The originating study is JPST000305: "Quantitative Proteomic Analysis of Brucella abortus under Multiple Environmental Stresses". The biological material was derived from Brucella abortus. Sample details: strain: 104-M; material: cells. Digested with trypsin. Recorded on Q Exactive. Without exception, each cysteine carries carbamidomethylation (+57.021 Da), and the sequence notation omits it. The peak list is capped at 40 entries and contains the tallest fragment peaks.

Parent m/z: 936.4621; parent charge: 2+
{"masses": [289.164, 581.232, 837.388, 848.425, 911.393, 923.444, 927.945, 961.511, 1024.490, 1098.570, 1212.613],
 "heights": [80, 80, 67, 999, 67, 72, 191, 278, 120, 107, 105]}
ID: TPTCSLNHLPGYLENR (probable)
Modifications: only the fixed ones | Chemical formula: C80H126N24O26S | Monoisotopic mass: 1870.8996 Da | Error: +5.4 ppm | Neutral mass: 1870.910 Da
Assigned peaks: y7 at 848.425; y8 at 961.511; prec-NH3^2 at 927.945; b9 at 1024.490; y9 at 1098.570; y10 at 1212.613; y2 at 289.164